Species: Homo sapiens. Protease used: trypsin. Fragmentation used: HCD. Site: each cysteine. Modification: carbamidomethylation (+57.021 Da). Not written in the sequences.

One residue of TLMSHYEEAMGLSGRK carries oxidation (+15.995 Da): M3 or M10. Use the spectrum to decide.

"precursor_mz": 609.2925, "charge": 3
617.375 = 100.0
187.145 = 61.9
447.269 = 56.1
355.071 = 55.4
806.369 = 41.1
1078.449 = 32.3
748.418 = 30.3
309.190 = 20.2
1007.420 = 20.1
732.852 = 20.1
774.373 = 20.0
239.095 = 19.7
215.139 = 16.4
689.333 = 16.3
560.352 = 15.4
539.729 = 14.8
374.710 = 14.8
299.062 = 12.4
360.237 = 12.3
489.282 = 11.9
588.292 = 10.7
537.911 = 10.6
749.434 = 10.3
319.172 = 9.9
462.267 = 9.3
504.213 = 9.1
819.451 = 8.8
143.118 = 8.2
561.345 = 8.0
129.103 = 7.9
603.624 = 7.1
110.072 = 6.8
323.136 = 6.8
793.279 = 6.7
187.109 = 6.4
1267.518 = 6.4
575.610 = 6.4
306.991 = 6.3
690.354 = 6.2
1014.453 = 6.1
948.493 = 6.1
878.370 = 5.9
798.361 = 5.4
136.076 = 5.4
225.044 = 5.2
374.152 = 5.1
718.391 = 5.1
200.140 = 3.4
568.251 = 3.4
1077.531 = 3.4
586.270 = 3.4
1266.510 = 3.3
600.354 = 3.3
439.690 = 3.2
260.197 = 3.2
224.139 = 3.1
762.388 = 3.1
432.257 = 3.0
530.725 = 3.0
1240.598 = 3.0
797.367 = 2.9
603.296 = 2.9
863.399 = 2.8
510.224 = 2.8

Result: site M3, TLM[Oxidation]SHYEEAMGLSGRK. Take y7 at 748.418, b8 at 1007.420 and b9 at 1078.449: this evidence fits M3 and not M10.

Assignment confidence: very high, 99%
Labelled peaks:
110.072	imm(H)
129.103	y1-18
136.076	imm(Y)
187.145	a2
215.139	b2
224.139	y4(2+)
309.190	y6(2+)
360.237	y3
374.710	y7(2+)
439.690	b7(2+)
447.269	y4
504.213	b8(2+)
530.725	b9-18(2+)
537.911	y14(3+)
539.729	b9(2+)
560.352	y5
568.251	b5-18
575.610	y15(3+)
586.270	b5
600.354	y6-17
603.296	prec-18(3+)
603.624	prec-17(3+)
617.375	y6
689.333	y12(2+)
732.852	y13(2+)
748.418	y7
774.373	y14-64(2+)
797.367	y14-18(2+)
806.369	y14(2+)
819.451	y8
878.370	b7
948.493	y9
1007.420	b8
1014.453	b9-64
1077.531	y10
1078.449	b9
1240.598	y11
1266.510	b11